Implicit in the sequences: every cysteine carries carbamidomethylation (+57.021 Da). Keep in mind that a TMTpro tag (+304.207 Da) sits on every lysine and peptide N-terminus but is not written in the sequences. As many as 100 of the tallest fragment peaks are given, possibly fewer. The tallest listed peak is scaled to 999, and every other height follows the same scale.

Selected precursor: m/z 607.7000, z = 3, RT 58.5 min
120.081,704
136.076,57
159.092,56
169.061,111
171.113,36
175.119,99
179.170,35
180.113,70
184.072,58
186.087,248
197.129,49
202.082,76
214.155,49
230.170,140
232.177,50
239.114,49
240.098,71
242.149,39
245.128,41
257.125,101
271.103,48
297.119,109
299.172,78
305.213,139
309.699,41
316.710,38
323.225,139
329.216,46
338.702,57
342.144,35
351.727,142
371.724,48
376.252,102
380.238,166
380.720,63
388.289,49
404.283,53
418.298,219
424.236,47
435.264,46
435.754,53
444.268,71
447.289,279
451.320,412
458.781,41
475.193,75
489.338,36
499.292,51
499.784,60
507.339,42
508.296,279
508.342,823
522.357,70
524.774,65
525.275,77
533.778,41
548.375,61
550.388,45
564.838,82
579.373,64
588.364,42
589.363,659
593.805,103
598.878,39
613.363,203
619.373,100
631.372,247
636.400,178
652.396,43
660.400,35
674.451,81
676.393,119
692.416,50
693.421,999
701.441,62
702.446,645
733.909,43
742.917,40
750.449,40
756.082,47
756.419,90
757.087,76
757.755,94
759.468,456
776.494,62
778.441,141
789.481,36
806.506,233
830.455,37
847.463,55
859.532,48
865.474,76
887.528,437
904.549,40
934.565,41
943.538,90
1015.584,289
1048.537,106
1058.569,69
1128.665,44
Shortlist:
1. IGNLGQQLGQGK, 99%
Mods: only the fixed ones
Molecular formula: C67[13C]14H139N19[15N]4O23
Calculated monoisotopic mass: 1820.0765 Da
Precursor mass error: +0.9 ppm
Intensity explained: 51%
Protein match: RasGAP-activating-like protein 1 (Rasal1, Q9Z268)
Location: 508-519
Taxon: Mus musculus
Termini: one end was not made by the enzyme
Marked peaks: [(171.113, "int(LG)"), (186.087, "int(GQ)"), (214.155, "int(QL-CO)"), (242.149, "int(QL)"), (257.125, "int(QQ)"), (299.172, "int(LGQ)"), (305.213, "tag ion"), (338.702, "y4-NH3(2+)"), (418.298, "b1"), (451.320, "y1"), (508.342, "y2"), (589.363, "b3"), (619.373, "y3-NH3"), (636.400, "y3"), (674.451, "a4"), (676.393, "y4-NH3"), (693.421, "y4"), (702.446, "b4"), (759.468, "b5"), (789.481, "y5-NH3"), (806.506, "y5"), (859.532, "a6"), (887.528, "b6"), (934.565, "y6"), (1015.584, "b7"), (1128.665, "b8")]

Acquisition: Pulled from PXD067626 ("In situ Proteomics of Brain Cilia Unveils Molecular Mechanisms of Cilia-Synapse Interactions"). The sample comes from Mus musculus. The enzyme used for digestion was trypsin. Precursor fragmentation: HCD.